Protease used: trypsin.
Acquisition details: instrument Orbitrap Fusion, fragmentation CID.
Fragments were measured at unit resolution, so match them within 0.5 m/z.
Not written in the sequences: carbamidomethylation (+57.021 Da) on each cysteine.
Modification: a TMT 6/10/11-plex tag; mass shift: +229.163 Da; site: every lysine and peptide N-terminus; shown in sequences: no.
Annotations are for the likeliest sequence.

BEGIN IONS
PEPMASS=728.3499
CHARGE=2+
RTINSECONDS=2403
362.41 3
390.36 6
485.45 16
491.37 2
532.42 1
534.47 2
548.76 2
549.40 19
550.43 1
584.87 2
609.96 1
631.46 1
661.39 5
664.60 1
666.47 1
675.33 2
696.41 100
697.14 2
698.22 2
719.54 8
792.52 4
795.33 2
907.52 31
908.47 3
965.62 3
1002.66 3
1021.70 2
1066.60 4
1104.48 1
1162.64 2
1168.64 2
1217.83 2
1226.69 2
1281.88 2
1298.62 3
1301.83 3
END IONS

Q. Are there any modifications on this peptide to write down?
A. Yes, report oxidation on M8.

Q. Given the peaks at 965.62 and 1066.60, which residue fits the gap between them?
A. The difference is 100.98, which corresponds to threonine (T), residue mass 101.05.

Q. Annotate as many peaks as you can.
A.
* 549.40 = y4+
* 965.62 = y8+
* 1066.60 = y9+ +T
* 390.36 = b1+ +C
* 491.37 = b2+ +T
* 661.39 = b4+ +GL
* 792.52 = b5+ +M
* 907.52 = b6+ +D
* 1168.64 = b8+ +NM[+15.9949]
* 362.41 = a1+
* 719.54 = p-H2O++
* 550.43 = y4+ 13C

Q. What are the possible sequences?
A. CTGLMDNM[+15.9949]LR, secure